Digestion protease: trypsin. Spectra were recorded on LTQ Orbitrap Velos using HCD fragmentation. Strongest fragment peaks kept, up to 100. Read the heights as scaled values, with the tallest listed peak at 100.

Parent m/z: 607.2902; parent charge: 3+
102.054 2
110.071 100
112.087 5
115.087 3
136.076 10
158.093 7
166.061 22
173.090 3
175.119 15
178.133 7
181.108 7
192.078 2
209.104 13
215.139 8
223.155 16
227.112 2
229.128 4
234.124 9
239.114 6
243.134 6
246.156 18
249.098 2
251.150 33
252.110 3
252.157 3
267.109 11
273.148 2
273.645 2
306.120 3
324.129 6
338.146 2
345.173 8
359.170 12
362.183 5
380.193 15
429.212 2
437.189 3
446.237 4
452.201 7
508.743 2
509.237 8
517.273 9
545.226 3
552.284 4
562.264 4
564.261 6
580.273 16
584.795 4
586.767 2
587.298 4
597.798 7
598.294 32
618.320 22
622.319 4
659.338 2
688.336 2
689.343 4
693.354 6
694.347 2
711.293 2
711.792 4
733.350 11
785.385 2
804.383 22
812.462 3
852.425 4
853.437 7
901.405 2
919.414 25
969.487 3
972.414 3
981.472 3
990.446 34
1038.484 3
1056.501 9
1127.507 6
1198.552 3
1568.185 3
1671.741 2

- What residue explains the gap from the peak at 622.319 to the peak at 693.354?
  The match is alanine (A): gap 71.035, residue mass 71.037.

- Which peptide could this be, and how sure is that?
  LHELEAHADADTAAEAR - very strong, 99%

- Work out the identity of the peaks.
  m/z 175.119: y1
m/z 246.156: y2
m/z 446.237: y4
m/z 517.273: y5
m/z 618.320: y6
m/z 733.350: y7
m/z 804.383: y8
m/z 919.414: y9
m/z 990.446: y10
m/z 1127.507: y11
m/z 564.261: y11²⁺
m/z 1198.552: y12
m/z 251.150: b2
m/z 380.193: b3
m/z 622.319: b5
m/z 693.354: b6
m/z 508.743: b9²⁺
m/z 158.093: y1-NH3
m/z 229.128: y2-NH3
m/z 429.212: y4-NH3
m/z 901.405: y9-H2O
m/z 362.183: b3-H2O
m/z 223.155: a2
m/z 173.090: TA internal
m/z 181.108: AH-CO internal
m/z 209.104: AH internal
m/z 215.139: EL-CO internal
m/z 239.114: HE-CO internal
m/z 243.134: EL internal
m/z 249.098: HE-H2O internal
m/z 267.109: HE internal
m/z 324.129: HAD internal
m/z 338.146: EAH internal
m/z 509.237: HELE internal
m/z 102.054: imm E
m/z 110.071: imm H
m/z 112.087: imm R-NH3

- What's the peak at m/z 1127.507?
  The annotation at m/z 1127.507 is y11, which stands for the last 11 residues (HADADTAAEAR), charge 1+.

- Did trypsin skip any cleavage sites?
  None present.